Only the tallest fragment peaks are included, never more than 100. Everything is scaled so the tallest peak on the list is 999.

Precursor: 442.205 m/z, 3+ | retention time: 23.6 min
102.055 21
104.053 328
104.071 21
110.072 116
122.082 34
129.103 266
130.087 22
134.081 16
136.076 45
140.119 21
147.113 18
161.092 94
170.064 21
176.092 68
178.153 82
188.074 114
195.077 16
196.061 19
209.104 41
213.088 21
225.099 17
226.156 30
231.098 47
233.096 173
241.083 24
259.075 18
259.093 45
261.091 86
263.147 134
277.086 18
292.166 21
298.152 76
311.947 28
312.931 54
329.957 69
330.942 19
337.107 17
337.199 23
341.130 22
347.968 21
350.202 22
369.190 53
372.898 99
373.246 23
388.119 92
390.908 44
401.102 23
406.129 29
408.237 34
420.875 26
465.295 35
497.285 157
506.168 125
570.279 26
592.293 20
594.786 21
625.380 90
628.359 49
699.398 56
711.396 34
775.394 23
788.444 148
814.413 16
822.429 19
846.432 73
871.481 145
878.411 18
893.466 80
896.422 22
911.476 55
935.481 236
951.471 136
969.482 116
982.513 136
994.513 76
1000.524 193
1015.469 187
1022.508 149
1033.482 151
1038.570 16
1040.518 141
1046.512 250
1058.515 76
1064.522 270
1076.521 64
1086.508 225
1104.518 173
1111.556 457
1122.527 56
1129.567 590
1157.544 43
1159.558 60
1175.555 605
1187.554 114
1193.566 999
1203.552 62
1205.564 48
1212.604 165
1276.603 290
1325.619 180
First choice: M[+15.9949]EEMYKKAHAA
Assignment confidence: leaning
Alternative assignments: MEEM[+15.9949]YKKAHAA, doubtful
Positional isomers that this scan does not fully resolve.
Protein: Large ribosomal subunit protein uL18 (RPL5, P46777) | Protein's organism: Homo sapiens
Peak identities for the leading candidate:
102.055: imm. E
104.053: imm. M
110.072: imm. H
136.076: imm. Y
161.092: y2
213.088: b2-64
259.075: b2-18
277.086: b2
298.152: y3
369.190: y4
388.119: b3-18
406.129: b3
420.875: p-64^3+
497.285: y5
625.380: y6
788.444: y7
1159.558: y10-18

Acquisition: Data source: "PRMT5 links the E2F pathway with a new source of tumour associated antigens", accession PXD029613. The sample is from Homo sapiens. Conditions of this sample: strain: HCT116; material: colon cancer cells. The experiment did not involve protease digestion of the sample. The mass spectrometer used for acquisition was Orbitrap Fusion Lumos.